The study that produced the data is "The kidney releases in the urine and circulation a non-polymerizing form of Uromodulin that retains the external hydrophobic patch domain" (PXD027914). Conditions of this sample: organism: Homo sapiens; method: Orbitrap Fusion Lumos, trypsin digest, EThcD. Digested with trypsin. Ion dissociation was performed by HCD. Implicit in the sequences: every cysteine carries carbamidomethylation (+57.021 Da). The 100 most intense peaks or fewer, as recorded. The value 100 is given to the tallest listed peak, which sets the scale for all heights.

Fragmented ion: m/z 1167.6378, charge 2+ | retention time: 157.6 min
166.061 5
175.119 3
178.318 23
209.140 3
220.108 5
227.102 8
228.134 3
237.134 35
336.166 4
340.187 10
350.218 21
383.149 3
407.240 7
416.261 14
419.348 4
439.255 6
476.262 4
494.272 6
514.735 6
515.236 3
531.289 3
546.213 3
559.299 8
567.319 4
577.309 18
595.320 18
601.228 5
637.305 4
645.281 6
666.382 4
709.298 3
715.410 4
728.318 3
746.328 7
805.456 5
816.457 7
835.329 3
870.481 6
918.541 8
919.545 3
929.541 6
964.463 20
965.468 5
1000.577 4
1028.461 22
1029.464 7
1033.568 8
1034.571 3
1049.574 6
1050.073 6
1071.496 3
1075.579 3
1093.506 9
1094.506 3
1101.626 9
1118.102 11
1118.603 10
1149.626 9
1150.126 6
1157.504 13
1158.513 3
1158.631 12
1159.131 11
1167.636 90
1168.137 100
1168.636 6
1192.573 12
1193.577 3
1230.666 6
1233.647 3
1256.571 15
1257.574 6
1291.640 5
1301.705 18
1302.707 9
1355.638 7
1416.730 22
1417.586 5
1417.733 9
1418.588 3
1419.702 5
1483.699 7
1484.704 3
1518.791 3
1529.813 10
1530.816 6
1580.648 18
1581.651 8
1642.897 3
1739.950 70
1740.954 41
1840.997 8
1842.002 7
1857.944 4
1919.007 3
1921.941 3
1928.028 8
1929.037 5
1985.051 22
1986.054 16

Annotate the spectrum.
175.12 y1, 209.14 a2, 237.13 b2, 350.22 b3, 407.24 b4, 416.26 y4, 439.26 PLLD internal, 476.26 b5-H2O, 494.27 b5, 531.29 y5, 577.31 b6-H2O, 595.32 b6, 715.41 y7, 805.46 b8, 816.46 y8, 870.48 y17++, 918.54 b9, 919.55 b9 M+1, 929.54 y9, 1000.58 y10, 1033.57 b10, 1034.57 b10 M+1, 1049.57 y21++, 1050.07 y21++ M+1, 1101.63 y11, 1118.10 y22++, 1118.60 y22++ M+1, 1158.63 prec-H2O++, 1159.13 prec-H2O++ M+1, 1167.64 prec++, 1168.14 prec++ M+1, 1168.64 prec++ M+2, 1230.67 y12, 1233.65 b12, 1301.71 y13, 1302.71 y13 M+1, 1416.73 y14, 1417.73 y14 M+1, 1529.81 y15, 1530.82 y15 M+1, 1642.90 y16, 1739.95 y17, 1740.95 y17 M+1, 1841.00 y18, 1842.00 y18 M+1, 1919.01 b19, 1928.03 y19, 1929.04 y19 M+1, 1985.05 y20, 1986.05 y20 M+1

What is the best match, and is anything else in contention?
VHIGSTPLLDAETALTALDAAVR (99%)
Likely co-fragmented peptide: MNHYVTPDLCDAYPELVQVVEPM(ox)FSNFGGR, 3+, precursor 1167.87. Ions: 383.15 b3, 546.21 b4, 637.31 y6, 645.28 b5, 746.33 b6, 1028.46 y9, 1071.50 b9, 1157.50 y10, 1256.57 y11, 1355.64 y12, 1417.59 b12, 1483.70 y13, 1580.65 b13, 1921.94 y17